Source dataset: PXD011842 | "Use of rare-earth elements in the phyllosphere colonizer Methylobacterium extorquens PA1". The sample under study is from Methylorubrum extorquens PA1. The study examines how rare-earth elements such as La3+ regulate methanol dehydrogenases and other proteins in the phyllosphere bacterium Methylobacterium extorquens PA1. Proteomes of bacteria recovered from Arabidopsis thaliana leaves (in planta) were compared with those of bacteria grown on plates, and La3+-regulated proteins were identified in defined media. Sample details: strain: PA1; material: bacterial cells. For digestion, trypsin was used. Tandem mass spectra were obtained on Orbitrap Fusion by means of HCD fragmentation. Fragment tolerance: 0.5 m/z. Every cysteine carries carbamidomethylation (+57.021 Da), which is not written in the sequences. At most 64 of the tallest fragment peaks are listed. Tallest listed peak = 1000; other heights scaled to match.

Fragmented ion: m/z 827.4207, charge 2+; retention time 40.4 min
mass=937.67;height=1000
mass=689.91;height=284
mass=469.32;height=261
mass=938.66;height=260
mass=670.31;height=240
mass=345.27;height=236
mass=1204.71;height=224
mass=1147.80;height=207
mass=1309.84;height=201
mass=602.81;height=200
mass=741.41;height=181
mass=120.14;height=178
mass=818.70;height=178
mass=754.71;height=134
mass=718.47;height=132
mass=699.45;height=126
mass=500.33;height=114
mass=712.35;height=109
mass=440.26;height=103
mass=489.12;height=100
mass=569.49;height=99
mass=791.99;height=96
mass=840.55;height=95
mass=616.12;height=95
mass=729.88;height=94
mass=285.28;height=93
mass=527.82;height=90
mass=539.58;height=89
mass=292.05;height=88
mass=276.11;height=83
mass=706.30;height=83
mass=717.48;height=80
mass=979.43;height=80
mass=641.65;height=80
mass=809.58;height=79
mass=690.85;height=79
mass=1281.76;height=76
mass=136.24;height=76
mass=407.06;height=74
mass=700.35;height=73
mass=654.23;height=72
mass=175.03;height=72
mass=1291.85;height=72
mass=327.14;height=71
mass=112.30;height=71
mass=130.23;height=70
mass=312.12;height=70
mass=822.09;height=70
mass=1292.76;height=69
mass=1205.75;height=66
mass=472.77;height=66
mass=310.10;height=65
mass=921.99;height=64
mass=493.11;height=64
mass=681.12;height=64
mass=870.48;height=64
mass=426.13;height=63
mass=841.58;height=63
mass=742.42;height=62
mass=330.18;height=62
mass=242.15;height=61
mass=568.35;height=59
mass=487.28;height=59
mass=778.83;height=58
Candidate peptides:
1. AGFSSGPLPVATEHQR 0.99
Mods: none; Molecular formula: C72H112N22O23; Bonds covered: 12 of 15; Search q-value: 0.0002; Measured neutral mass: 1652.827 Da; Residues the ladder does not order: G2-F3, P7-L8, H14-Q15
Fragment assignments:
ion	m/z
imm F	120.14
y1	175.03
b3	276.11
y2-H2O	285.28
b4-H2O	345.27
y3	440.26
y8++	469.32
b6-H2O	489.12
y4	569.49
y11++	602.81
y5	670.31
y13++	689.91
b8-H2O	699.45
b8-H2O 13C	700.35
b8	717.48
y6	741.41
y6 13C	742.42
y14-H2O++	754.71
y15++	791.99
p-H2O++	818.70
y7	840.55
y7 13C	841.58
y8	937.67
y8 13C	938.66
y10	1147.80
y11	1204.71
y11 13C	1205.75
y12	1291.85
y12 13C	1292.76